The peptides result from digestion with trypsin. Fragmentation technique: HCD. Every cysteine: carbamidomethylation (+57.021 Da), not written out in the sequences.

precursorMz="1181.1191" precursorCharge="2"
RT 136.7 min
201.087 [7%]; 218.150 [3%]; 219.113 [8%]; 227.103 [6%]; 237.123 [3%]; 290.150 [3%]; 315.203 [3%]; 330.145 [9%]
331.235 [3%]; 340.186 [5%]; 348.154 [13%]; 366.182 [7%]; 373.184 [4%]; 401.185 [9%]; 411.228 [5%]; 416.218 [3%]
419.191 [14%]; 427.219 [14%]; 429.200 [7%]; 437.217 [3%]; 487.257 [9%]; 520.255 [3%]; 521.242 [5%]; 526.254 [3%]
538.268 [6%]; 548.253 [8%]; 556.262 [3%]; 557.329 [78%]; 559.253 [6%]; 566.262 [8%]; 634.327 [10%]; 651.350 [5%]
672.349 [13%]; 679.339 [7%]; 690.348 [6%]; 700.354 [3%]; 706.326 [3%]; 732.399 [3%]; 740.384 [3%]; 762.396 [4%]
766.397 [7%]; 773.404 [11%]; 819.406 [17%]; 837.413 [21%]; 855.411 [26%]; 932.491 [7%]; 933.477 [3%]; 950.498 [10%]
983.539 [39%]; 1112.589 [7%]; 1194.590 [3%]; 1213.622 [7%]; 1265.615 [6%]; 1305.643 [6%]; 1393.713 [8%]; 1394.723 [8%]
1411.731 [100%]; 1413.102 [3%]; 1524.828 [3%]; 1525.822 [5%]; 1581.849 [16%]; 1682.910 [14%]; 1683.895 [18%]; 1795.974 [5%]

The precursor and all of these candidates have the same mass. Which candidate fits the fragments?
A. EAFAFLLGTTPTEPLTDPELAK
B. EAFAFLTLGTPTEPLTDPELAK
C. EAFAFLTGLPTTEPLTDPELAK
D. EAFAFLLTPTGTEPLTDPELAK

Best fit: C

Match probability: 0.99
Ion assignments: 201.087 (b2); 218.150 (y2); 219.113 (internal AF); 227.103 (internal EP); 290.150 (internal AFA); 330.145 (b3-H2O); 331.235 (y3); 340.186 (internal EPL); 348.154 (b3); 366.182 (internal FAF); 401.185 (b4-H2O); 419.191 (b4); 427.219 (internal PLTD); 429.200 (internal PTTE); 437.217 (internal AFAF); 526.254 (internal PTTEP); 538.268 (a5); 548.253 (b5-H2O); 557.329 (y5); 566.262 (b5); 651.350 (a6); 672.349 (y6); 679.339 (b6); 773.404 (y7); 819.406 (b8-H2O); 837.413 (b8); 932.491 (b9-H2O); 950.498 (b9); 983.539 (y9); 1112.589 (y10); 1213.622 (y11); 1393.713 (y13-H2O); 1394.723 (y13-NH3); 1411.731 (y13); 1524.828 (y14); 1525.822 (y14 M+1); 1581.849 (y15); 1682.910 (y16); 1795.974 (y17)